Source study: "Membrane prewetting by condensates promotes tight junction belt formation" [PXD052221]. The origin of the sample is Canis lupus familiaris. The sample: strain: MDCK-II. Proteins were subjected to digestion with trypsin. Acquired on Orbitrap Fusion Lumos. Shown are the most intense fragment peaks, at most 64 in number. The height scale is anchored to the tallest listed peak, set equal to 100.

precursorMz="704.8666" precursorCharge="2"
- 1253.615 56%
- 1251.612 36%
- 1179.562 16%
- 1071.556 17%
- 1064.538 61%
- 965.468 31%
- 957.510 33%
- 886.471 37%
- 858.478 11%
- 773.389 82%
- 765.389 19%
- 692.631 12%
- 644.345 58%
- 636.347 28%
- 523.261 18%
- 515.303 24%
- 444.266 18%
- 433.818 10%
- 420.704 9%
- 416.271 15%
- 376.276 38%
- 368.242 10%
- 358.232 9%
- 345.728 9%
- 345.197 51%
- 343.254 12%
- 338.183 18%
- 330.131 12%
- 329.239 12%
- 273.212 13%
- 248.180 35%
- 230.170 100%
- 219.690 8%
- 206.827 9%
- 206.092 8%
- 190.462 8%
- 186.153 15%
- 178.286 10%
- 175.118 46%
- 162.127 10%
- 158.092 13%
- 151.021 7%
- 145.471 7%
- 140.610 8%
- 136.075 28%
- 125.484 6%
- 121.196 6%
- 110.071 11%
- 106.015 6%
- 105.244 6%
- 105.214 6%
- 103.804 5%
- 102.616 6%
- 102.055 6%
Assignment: (+229.16)-DVAEEIANYR - almost certain
Modified residues: a TMT 6/10/11-plex tag on the N-terminus; Formula: C58[13C]4H98N15[15N]O21; Explained intensity: 63%; Taxon: Canis lupus; Neutral mass: 1407.719 Da
Peak annotations: tag ion = 230.170 | b5 = 773.389 | y9 = 1064.538 | b4 = 644.345 | b1 = 345.197 | y1 = 175.118 | b6 = 886.471 | b7 = 957.510 | y8 = 965.468 | immonium Y = 136.075 | y5 = 636.347 | b3 = 515.303 | y6 = 765.389 | y2 = 338.183 | b2 = 444.266 | y4 = 523.261 | b8 = 1071.556 | a2 = 416.271 | y1-NH3 = 158.092 | internal-AEE = 330.131 | a6 = 858.478 | immonium E = 102.055